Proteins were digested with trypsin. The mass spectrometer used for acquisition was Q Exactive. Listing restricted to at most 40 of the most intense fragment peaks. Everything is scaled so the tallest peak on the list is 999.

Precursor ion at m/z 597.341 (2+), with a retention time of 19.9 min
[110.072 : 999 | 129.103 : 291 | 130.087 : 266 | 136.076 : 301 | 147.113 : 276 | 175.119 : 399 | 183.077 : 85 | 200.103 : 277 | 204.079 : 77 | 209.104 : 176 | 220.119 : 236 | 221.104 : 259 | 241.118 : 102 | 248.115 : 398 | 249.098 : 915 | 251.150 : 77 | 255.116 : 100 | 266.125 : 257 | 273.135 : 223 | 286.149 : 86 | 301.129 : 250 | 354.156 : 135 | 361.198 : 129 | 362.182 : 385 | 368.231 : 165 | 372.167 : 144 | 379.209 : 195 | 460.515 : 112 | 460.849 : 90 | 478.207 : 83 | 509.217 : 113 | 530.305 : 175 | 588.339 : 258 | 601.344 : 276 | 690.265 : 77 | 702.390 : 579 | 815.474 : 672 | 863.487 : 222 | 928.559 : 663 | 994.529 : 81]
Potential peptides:
1. QHLLTAGAVQR, probability 98%
Mods: none
Molecular formula: C51H88N18O15
Theoretical neutral mass: 1192.6677 Da
Matched intensity: 62%
Bond coverage: 6 of 10
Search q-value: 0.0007
Assigned peaks: 110.072 is immonium H, 175.119 is y(1), 200.103 is internal AGA, 248.115 is b(2)-H2O, 249.098 is b(2)-NH3, 251.150 is internal HL, 266.125 is b(2), 286.149 is y(2)-NH3, 362.182 is b(3)-NH3, 379.209 is b(3), 530.305 is y(5), 588.339 is p-H2O++, 601.344 is y(6), 702.390 is y(7), 815.474 is y(8), 928.559 is y(9)